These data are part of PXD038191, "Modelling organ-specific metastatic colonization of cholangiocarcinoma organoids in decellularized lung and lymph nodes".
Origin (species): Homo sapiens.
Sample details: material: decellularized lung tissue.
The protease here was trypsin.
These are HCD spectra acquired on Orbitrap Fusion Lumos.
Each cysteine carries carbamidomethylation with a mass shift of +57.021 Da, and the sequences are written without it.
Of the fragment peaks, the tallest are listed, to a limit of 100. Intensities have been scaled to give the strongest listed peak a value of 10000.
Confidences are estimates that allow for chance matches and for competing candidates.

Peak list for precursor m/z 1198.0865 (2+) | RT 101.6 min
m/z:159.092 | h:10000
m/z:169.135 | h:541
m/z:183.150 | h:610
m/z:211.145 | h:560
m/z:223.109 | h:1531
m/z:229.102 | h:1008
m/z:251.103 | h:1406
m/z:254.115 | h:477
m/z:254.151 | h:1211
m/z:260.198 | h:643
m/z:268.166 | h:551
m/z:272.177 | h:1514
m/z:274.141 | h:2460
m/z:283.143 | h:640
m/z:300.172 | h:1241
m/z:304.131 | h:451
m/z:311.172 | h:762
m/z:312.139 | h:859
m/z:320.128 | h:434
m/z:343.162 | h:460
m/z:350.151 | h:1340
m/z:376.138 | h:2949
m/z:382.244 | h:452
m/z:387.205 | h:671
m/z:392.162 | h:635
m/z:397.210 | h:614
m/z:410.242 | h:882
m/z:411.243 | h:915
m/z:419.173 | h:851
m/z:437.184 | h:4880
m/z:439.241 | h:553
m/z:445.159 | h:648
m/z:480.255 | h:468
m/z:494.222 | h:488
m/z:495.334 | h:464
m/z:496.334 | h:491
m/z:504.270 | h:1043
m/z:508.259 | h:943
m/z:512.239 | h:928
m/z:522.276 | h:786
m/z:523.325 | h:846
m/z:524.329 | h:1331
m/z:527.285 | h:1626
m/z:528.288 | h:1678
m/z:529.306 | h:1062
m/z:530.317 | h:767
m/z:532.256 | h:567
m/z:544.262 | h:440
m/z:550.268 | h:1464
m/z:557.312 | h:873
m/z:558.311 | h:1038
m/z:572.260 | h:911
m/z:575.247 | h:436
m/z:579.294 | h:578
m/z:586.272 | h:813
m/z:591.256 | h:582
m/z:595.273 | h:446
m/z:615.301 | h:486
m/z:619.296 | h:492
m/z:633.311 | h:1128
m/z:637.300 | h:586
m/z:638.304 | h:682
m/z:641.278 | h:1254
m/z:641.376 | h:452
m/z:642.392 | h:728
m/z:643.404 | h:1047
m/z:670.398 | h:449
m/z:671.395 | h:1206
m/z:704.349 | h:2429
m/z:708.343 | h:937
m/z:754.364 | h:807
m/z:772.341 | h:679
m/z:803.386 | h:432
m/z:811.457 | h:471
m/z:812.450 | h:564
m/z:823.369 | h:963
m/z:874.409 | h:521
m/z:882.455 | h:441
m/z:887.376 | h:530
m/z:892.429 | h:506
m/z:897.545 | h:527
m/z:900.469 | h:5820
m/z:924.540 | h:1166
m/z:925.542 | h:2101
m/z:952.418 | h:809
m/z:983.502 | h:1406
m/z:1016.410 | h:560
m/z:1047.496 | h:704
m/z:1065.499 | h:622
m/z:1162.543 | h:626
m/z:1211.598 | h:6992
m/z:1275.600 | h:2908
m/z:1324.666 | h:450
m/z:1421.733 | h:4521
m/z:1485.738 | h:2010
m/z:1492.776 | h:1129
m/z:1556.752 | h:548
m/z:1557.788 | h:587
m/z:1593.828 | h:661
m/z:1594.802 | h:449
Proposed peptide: SYWLSTTAPLPMM(ox)PVAEDEIK
Match probability: 0.55
Other contenders: SYWLSTTAPLP(ox)MMPVAEDEIK, probability 0.25; SYWLSTTAPLPM(ox)MPVAEDEIK, probability 0.20
The peaks do not settle the modification site.
Observed mass: 2394.158 Da
Ion assignments (best match): 260.198 is y2, 504.270 is y4, 633.311 is y5, 704.349 is y6, 900.469 is y8, 1047.496 is y9, 1275.600 is y11, 638.304 is y11++, 1485.738 is y13, 251.103 is b2, 437.184 is b3, 550.268 is b4, 637.300 is b5, 615.301 is y5-H2O, 882.455 is y8-H2O, 983.502 is y9-CH4SO, 1211.598 is y11-CH4SO, 1421.733 is y13-CH4SO, 1492.776 is y14-CH4SO, 1593.828 is y15-CH4SO, 419.173 is b3-H2O, 532.256 is b4-H2O, 892.429 is b8-H2O, 223.109 is a2, 522.276 is a4, 268.166 is internal-PVA, 274.141 is internal-TTA, 376.138 is internal-PMM(ox), 387.205 is internal-WLS, 397.210 is internal-PVAE, 439.241 is internal-PLPM, 445.159 is internal-AEDE, 512.239 is internal-PVAED, 572.260 is internal-PMM(ox)PV, 586.272 is internal-PLPMM(ox), 641.278 is internal-PVAEDE, 159.092 is immonium W